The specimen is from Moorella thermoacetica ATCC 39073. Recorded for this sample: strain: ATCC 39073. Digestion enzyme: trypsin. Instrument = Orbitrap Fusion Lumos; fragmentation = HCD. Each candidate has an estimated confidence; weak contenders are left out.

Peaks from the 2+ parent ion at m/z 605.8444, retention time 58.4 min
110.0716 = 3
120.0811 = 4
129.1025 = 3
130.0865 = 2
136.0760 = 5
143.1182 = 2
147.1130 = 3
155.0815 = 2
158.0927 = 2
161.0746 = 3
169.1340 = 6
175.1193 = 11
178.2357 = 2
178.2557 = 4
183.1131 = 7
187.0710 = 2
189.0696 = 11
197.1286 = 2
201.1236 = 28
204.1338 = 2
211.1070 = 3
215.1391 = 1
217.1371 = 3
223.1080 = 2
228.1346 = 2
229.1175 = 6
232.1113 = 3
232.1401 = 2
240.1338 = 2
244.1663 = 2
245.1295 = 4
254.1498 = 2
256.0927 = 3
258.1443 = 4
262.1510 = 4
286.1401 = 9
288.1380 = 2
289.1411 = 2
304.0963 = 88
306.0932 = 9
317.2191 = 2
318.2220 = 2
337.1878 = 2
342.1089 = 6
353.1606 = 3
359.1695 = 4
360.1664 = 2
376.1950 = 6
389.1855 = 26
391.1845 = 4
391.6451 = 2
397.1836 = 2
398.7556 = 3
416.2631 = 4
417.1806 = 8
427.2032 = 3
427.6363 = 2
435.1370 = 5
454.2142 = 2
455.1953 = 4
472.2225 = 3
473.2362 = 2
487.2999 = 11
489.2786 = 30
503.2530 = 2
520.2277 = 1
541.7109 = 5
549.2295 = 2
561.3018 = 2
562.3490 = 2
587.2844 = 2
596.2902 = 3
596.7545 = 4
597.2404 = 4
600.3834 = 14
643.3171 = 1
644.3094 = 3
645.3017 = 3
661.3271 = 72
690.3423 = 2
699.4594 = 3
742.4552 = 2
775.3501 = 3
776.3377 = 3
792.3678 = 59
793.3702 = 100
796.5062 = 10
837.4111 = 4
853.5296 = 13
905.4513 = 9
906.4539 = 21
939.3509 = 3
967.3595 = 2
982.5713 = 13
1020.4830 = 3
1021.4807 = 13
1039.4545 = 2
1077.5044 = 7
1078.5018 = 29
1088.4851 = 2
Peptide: EVEGPVIAGLAR - good, 90%
Monoisotopic mass: 1209.6717 Da
Mass error: +2.1 ppm
Bonds covered: 8 of 11
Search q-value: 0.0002
Neutral mass: 1209.674 Da
Residues whose order the peaks leave open: E1-V2, G9-A11
Assignments: 158.0927 = y1-NH3, 175.1193 = y1, 201.1236 = a2, 211.1070 = b2-H2O, 229.1175 = b2, 398.7556 = y8 2+, 416.2631 = y4, 487.2999 = y5, 600.3834 = y6, 699.4594 = y7, 796.5062 = y8, 853.5296 = y9, 982.5713 = y10